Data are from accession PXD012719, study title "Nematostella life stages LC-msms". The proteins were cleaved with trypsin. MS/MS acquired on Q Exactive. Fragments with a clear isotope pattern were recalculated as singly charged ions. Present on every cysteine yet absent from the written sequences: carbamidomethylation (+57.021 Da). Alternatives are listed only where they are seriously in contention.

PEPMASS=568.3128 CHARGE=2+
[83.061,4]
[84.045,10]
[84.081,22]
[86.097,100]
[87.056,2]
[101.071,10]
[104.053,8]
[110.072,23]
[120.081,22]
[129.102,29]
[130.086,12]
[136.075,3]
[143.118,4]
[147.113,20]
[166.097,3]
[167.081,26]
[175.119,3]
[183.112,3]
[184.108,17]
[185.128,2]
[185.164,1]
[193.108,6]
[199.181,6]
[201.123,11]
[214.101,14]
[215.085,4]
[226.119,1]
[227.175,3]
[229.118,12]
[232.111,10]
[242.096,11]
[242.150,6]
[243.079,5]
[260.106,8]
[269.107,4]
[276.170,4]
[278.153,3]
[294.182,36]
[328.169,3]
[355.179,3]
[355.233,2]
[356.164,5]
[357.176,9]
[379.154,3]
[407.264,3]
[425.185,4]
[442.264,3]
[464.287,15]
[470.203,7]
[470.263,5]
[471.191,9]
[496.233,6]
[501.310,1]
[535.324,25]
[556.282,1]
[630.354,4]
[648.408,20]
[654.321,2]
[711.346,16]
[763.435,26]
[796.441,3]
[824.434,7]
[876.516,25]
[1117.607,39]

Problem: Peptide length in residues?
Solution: Residue count: 10.

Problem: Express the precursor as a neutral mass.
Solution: From (m/z − 1.00728) × 2 we get 1134.611 Da.

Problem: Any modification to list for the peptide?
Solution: No, none to report.

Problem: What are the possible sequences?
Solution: QMLDIAGIFK (confident, 99%)

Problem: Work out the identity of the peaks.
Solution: 84.045 (imm(Q-NH3)), 84.081 (imm(K-NH3)), 86.097 (imm(L/I)), 101.071 (a1), 104.053 (imm(M)), 120.081 (imm(F)), 129.102 (y1-H2O), 130.086 (y1-NH3), 147.113 (y1), 185.128 (int IA), 201.123 (int LD-CO), 229.118 (int LD), 232.111 (a2), 242.096 (b2-H2O), 242.150 (int IAG), 243.079 (b2-NH3), 260.106 (b2), 276.170 (y2-H2O), 294.182 (y2), 355.179 (b3-H2O), 355.233 (int IAGI), 356.164 (b3-NH3), 357.176 (int DIAG), 407.264 (y3), 464.287 (y4), 470.203 (b4-H2O), 471.191 (b4-NH3), 535.324 (y5), 648.408 (y6), 654.321 (b6-H2O), 711.346 (b7-H2O), 763.435 (y7), 824.434 (b8-H2O), 876.516 (y8)